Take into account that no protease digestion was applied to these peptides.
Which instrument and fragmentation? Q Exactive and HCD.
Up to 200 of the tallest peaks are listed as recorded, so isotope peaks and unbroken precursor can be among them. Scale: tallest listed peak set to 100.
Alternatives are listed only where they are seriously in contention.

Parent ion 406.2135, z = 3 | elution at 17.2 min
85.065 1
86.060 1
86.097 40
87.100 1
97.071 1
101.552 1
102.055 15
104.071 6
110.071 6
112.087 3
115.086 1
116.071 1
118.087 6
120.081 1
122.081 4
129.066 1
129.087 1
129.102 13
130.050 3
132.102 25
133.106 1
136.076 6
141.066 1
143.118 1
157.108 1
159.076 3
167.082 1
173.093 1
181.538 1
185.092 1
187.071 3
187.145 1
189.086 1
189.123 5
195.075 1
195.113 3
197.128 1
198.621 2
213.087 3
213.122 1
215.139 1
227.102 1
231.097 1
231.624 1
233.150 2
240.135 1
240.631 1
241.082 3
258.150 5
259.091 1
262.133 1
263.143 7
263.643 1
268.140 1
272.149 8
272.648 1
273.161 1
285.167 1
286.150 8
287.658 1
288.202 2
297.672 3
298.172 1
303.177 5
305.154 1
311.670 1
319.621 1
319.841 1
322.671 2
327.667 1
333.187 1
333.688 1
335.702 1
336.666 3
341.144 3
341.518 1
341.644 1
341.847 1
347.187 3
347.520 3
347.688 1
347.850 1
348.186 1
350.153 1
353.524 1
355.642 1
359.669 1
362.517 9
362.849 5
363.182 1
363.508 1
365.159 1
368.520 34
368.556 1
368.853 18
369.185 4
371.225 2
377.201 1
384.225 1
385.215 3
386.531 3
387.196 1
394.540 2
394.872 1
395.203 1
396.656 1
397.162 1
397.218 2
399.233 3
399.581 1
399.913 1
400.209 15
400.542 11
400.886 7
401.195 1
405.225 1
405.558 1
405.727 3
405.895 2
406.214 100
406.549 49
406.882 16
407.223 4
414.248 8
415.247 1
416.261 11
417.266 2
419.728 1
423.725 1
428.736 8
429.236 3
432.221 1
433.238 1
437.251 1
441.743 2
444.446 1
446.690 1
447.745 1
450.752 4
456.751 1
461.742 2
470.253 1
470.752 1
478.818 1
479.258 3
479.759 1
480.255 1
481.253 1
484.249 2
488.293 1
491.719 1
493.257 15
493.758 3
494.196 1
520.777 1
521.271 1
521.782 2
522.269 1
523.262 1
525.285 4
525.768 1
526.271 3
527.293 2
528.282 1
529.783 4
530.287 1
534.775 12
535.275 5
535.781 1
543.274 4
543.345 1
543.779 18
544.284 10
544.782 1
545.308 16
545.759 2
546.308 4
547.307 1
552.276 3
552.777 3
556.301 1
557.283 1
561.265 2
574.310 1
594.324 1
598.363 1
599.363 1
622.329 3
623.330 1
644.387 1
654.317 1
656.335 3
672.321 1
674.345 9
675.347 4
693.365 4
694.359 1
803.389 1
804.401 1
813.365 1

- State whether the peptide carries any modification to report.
  None to report.

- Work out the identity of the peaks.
  132.102 y1, 288.202 y2, 416.261 y3, 545.308 y4, 273.161 y4++, 674.345 y5, 803.389 y6, 286.150 b2, 414.248 b3, 272.149 b4++, 672.321 b5, 336.666 b5++, 401.195 b6++, 543.274 b8++, 399.233 y3-NH3, 527.293 y4-H2O, 528.282 y4-NH3, 656.335 y5-H2O, 268.140 b2-H2O, 397.218 b3-NH3, 198.621 b3-H2O++, 525.285 b4-H2O, 526.271 b4-NH3, 263.143 b4-H2O++, 654.317 b5-H2O, 327.667 b5-H2O++, 400.209 parent-H2O+++, 406.214 parent+++, 86.097 L/I immonium, 102.055 E immonium, 112.087 R-NH3 immonium, 87.100 L/I immonium M+1, 133.106 y1 M+1, 263.643 b4-H2O++ M+1, 272.648 b4++ M+1, 400.542 parent-H2O+++ M+1, 406.549 parent+++ M+1, 406.882 parent+++ M+2, 417.266 y3 M+1, 546.308 y4 M+1, 547.307 y4 M+2, 675.347 y5 M+1

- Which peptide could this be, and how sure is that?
  REKEEEQRL [firm]